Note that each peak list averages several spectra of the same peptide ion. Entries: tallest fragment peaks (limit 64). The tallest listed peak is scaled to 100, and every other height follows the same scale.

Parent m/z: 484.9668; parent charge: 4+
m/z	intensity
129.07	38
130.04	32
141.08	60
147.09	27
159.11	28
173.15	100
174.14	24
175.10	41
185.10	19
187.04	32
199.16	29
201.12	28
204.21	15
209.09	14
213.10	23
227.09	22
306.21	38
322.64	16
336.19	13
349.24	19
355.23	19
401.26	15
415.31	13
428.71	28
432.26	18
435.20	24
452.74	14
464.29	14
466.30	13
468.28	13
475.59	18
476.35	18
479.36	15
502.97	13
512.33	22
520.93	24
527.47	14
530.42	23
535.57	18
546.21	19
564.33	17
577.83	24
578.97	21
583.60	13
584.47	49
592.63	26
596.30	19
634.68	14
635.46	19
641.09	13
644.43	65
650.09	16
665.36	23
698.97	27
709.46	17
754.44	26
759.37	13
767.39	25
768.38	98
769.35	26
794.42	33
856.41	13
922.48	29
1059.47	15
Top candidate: ADPEQHSLHQETEEMR
Match confidence: high
PTMs: none
Calculated mass: 1935.8381 Da
Backbone bonds with an ion: 10 of 15
Fragment matches: 159.11 [a2], 175.10 [y1], 187.04 [b2], 306.21 [y2], 435.20 [y3], 530.42 [y8^2], 564.33 [y4], 584.47 [y14^3], 665.36 [y5], 698.97 [y11^2], 794.42 [y6], 922.48 [y7], 1059.47 [y8]

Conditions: The sample material stems from Zea mays. MS2 fragmentation method: HCD. The fragment scans are low resolution (about ±0.5 m/z).